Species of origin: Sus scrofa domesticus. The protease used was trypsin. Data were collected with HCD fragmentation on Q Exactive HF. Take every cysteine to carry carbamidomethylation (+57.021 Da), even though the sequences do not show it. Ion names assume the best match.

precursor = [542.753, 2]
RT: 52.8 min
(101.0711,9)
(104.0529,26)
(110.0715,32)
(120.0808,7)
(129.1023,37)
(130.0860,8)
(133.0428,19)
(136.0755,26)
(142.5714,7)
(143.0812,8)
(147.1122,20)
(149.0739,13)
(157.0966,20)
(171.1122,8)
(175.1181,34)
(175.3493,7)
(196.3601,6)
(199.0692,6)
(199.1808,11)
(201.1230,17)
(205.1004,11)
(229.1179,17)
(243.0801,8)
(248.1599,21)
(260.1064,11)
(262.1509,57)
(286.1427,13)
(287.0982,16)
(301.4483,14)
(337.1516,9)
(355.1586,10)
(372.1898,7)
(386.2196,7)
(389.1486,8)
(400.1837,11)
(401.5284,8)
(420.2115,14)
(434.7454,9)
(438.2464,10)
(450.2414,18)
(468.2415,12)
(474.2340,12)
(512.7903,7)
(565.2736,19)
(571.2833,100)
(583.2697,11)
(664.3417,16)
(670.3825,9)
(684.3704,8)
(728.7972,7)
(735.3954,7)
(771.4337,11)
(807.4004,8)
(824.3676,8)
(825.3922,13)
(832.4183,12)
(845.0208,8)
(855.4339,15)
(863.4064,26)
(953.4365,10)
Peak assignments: 147.11: y1, 248.16: y2, 420.21: y4, 583.27: y5, 825.39: y7, 260.11: b2, 389.15: b3, 129.10: y1-18, 130.09: y1-17, 243.08: b2-17, 101.07: Q immonium, 104.05: M immonium, 136.08: Y immonium
Best candidate: MQELYGDTK, probability 99%
Formula: C46H73N11O17S
Monoisotopic mass: 1083.4907 Da
Bonds covered: 6 of 8
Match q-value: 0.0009